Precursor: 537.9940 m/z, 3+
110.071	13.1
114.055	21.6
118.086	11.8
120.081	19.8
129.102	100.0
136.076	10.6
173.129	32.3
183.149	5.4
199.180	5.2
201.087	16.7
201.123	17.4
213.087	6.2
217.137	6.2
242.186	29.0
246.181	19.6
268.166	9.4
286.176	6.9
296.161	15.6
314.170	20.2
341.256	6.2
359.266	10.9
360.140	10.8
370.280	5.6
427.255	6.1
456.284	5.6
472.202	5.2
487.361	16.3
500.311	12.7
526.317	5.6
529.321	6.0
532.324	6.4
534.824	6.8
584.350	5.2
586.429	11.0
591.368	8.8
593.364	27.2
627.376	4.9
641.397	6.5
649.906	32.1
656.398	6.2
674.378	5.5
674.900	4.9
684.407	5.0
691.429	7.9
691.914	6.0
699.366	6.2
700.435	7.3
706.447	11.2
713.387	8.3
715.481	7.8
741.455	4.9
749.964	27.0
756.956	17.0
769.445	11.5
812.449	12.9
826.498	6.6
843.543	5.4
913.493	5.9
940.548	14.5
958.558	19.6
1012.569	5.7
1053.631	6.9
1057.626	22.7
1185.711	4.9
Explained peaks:
118.086  y1 +V
246.181  y2 +K
359.266  y3 +L
487.361  y4 +K
586.429  y5 +V
958.558  y8 +DQE
1057.626  y9 +V
529.321  y9++
1185.711  y10 +K
593.364  y10++
649.906  y11++ +L
706.447  y12++ +L
749.964  y13++ +S
500.311  y13+++
114.055  b1 +(ac)-A
201.087  b2 +S
314.170  b3 +L
427.255  b4 +L
769.445  b7 +KVD
341.256  y3-H2O
826.498  y7-NH3
940.548  y8-H2O
641.397  y11-NH3++
741.455  y13-NH3++
296.161  b3-H2O
674.900  b12-H2O++
286.176  a3
532.324  parent-NH3+++
173.129  internal SL-CO
201.123  internal SL
242.186  internal LK
370.280  internal KLK
456.284  internal LKVD
472.202  internal VDQE
Assignment: (ac)-ASLLKVDQEVKLKV [99%]
Modified residues: acetylation on the N-terminus; Formula: C73H130N18O22; Calculated monoisotopic mass: 1610.9607 Da; Error: -0.3 ppm; Backbone bonds with an ion: 12 of 13; Source protein: Proteasome activator complex subunit 3 (PSME3, P61289); Precursor neutral mass: 1610.960 Da; Residues the ladder does not order: Q8-E9

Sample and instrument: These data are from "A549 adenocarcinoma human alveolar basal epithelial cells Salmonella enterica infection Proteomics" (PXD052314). Organisms in this study: Escherichia coli and Homo sapiens. The sample: strain: A549; material: cells. Digestion enzyme: none used. The instrument was Orbitrap Exploris 480, and the fragmentation method was HCD.